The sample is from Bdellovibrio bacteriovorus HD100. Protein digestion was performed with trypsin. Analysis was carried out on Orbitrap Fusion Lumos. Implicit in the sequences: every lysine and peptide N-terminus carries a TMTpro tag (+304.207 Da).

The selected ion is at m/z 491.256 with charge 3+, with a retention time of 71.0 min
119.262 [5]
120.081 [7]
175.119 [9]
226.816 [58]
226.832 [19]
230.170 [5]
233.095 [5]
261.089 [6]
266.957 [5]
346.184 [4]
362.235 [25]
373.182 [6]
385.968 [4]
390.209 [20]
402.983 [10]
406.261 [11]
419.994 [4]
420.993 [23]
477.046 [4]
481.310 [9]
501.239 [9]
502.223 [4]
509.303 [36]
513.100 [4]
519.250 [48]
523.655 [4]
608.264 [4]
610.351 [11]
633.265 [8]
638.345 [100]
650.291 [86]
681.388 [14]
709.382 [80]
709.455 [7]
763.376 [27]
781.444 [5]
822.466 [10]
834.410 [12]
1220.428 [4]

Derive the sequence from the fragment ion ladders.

The neutral mass calculated from the precursor m/z 491.256 and charge 3+ is 1470.746 Da.

y fragments, read from the C-terminus, starting with one water and one proton (19.018):
y1 175.119: +156.101 = R
y3 390.209: +215.090 = a mass that would fit N + T, or Q + S
y4 519.250: +129.041 = E
y5 650.291: +131.041 = M
y6 763.376: +113.085 = L/I
y7 834.410: +71.034 = A
From the last y ion to the intact peptide (MH+): 637.34 = a mass that would fit F + W, after taking off the terminal +304.21

In the b series, reading runs from the N-terminus and begins at a proton (1.007):
b1 362.235: +361.228 = G with the terminal +304.21
b2 509.303: +147.068 = F
b3 638.345: +129.042 = E
b4 709.382: +71.037 = A
b5 822.466: +113.084 = L/I

Reading, N- to C-terminus: GFEALME<gap 215.090>R (unresolved stretches are given as masses). Leu and Ile weigh the same, so both are written L.

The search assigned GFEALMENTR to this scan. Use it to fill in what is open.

The gap of 215.090 is NT, calculated 215.091.
Its calculated mass is 1470.746 Da, and the precursor gives 1470.746.

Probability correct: 0.99
Peak assignments: Imm-F (120.08); y1 (175.12); internal ME-CO (233.10); internal ME (261.09); b1 (362.24); y3-NH3 (373.18); y3 (390.21); a2 (481.31); y4-H2O (501.24); y4-NH3 (502.22); b2 (509.30); y4 (519.25); a3 (610.35); y5-NH3 (633.27); b3 (638.35); y5 (650.29); a4 (681.39); b4 (709.38); y6 (763.38); b5 (822.47); y7 (834.41)